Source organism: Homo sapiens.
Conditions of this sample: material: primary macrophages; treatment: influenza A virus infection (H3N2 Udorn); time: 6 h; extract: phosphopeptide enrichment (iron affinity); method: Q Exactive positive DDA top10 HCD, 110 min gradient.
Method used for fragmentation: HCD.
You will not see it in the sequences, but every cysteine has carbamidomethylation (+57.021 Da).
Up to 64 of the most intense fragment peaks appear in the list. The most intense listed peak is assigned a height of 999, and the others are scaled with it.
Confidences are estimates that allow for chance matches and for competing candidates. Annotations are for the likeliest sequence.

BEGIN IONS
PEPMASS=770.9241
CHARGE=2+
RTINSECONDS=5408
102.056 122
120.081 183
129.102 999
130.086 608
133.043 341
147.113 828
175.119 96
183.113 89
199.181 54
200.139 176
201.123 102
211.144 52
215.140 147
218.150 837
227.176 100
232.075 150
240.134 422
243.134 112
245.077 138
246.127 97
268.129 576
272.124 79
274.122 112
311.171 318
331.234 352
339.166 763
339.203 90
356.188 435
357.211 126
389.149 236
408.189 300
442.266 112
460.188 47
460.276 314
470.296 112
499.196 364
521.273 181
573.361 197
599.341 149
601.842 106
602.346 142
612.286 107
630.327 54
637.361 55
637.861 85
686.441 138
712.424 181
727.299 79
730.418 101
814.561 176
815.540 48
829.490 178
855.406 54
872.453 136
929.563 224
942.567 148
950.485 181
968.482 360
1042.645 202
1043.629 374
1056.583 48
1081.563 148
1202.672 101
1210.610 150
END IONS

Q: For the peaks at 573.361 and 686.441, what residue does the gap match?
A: The gap amounts to 113.080; the matching residue is leucine or isoleucine (L/I) at residue mass 113.084.

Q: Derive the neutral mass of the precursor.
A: 1539.834 Da, found by subtracting 1.00728 from the m/z and multiplying the difference by 2.

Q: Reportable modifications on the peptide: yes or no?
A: Yes. On the peptide: cyclisation to pyroglutamate on the N-terminus.

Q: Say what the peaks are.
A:
102.056,E immonium
129.102,y1-H2O
130.086,y1-NH3
133.043,C(cam) immonium
147.113,y1
199.181,internal-LI-CO
200.139,y2-H2O
201.123,y2-NH3
215.140,internal-IE-CO
218.150,y2
227.176,internal-LI
232.075,internal-AC
240.134,a3
243.134,internal-IE
246.127,internal-CL-CO
268.129,b3
274.122,internal-CL
311.171,a4
331.234,y3
339.166,b4
357.211,internal-LDK
389.149,internal-CLD
442.266,y4-H2O
460.188,internal-ACLD
460.276,y4
470.296,internal-LDKL
499.196,b5
573.361,y5
601.842,y10²⁺
602.346,y10²⁺ 13C
612.286,b6
637.361,y11²⁺
637.861,y11²⁺ 13C
686.441,y6
727.299,b7
855.406,b8
929.563,y8
950.485,b9-H2O
968.482,b9
1042.645,y9
1081.563,b10
1202.672,y10
1210.610,b11

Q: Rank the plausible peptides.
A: (pyro)-QGVACLDKLIELAK [firm]